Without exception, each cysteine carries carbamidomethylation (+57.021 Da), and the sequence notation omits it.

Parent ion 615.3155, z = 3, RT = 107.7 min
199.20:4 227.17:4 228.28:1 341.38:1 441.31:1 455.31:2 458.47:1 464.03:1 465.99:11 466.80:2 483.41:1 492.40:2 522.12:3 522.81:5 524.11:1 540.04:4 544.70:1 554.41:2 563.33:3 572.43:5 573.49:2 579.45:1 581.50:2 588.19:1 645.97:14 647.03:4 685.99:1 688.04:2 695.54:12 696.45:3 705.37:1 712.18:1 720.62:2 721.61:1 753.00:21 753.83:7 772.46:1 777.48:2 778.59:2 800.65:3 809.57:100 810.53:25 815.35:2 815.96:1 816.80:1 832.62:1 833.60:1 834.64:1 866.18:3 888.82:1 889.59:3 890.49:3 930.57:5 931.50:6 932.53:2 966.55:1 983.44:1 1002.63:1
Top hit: LILDVFCGSQM[Oxidation]HFVR[Label:13C(6)] (99%)
PTMs: oxidation on M11 and a heavy SILAC label on R15 | Elemental formula: C76[13C]6H128N22O22S2 | Calculated mass: 1842.9216 Da | Precursor mass error: +1.6 ppm | Bonds covered: 7 of 14 | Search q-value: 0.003 | Protein: Glucose-6-phosphate 1-dehydrogenase (G6PD, P11413) | Species: Homo sapiens | Measured neutral mass: 1842.925 Da | Order not shown by the fragments: G8-R15
Ions assigned:
199.20 4 a2
227.17 4 b2
228.28 1 none
341.38 1 none
441.31 1 none
455.31 2 none
458.47 1 none
464.03 1 none
465.99 11 none
466.80 2 none
483.41 1 none
492.40 2 y8(2+)
522.12 3 none
522.81 5 none
524.11 1 none
540.04 4 y13(3+)
544.70 1 none
554.41 2 none
563.33 3 y9-18(2+)
572.43 5 y9(2+)
573.49 2 none
579.45 1 none
581.50 2 none
588.19 1 none
645.97 14 y10(2+)
647.03 4 none
685.99 1 none
688.04 2 none
695.54 12 y11(2+)
696.45 3 none
705.37 1 none
712.18 1 none
720.62 2 none
721.61 1 none
753.00 21 y12(2+)
753.83 7 none
772.46 1 none
777.48 2 none
778.59 2 none
800.65 3 none
809.57 100 y13(2+)
810.53 25 none
815.35 2 none
815.96 1 none
816.80 1 none
832.62 1 none
833.60 1 none
834.64 1 none
866.18 3 y14(2+)
888.82 1 none
889.59 3 none
890.49 3 none
930.57 5 none
931.50 6 none
932.53 2 none
966.55 1 none
983.44 1 none
1002.63 1 none

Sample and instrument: Biological source: Homo sapiens. Conditions of this sample: strain: RPE-1; material: cell lysate; extract: GFP nanotrap immunoprecipitation; silac channels: GFP (light), GFP-SNX3 (medium), GFP-SNX12 (heavy). Digestion protease: trypsin. Mass spectrometer LTQ Orbitrap Velos, fragmentation CID. MS2 resolution: low (0.5 m/z tolerance).